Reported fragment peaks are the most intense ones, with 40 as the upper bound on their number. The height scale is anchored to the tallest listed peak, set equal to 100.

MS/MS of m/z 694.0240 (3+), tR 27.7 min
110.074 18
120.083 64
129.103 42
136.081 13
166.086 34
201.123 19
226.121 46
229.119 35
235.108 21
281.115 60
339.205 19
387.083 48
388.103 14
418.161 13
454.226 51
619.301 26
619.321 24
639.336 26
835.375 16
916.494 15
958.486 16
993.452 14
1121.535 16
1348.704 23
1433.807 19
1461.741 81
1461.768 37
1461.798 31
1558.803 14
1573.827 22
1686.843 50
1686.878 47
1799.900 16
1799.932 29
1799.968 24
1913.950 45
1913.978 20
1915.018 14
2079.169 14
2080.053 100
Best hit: DSNTKYFHKLNIPKLDF, probability 0.90
Chemical formula: C97H146N24O27; Mass error: -13.8 ppm; Share of listed intensity explained: 36%; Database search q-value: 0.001; Protein: Apolipoprotein B-100 (APOB, P04114); Residues: 2884-2900; Protein's organism: Homo sapiens; Precursor neutral mass: 2079.050 Da
Marked peaks:
110.074 18 immonium H
120.083 64 immonium F
129.103 42 ?
136.081 13 ?
166.086 34 y1
201.123 19 ?
226.121 46 ?
229.119 35 ?
235.108 21 ?
281.115 60 y2
339.205 19 ?
387.083 48 ?
388.103 14 ?
418.161 13 b4
454.226 51 ?
619.301 26 ?
619.321 24 y5
639.336 26 ?
835.375 16 ?
916.494 15 ?
958.486 16 ?
993.452 14 b8
1121.535 16 b9
1348.704 23 b11
1433.807 19 ?
1461.741 81 b12
1461.768 37 ?
1461.798 31 ?
1558.803 14 b13
1573.827 22 ?
1686.843 50 ?
1686.878 47 b14
1799.900 16 ?
1799.932 29 ?
1799.968 24 b15
1913.950 45 ?
1913.978 20 ?
1915.018 14 b16
2079.169 14 ?
2080.053 100 ?

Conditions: Sample organism: Homo sapiens. Experimental condition: run type: fraction series; strain: IHW09072; material: HLA-homozygous B lymphoblastoid cells; medium: RPMI with 15% fetal bovine serum and sodium pyruvate; extract: HLA-DQ-bound peptides (SPVL3 antibody affinity eluate); fraction: RP-HPLC fraction 24. No protease was added before measurement. Spectra were acquired on TripleTOF 5600.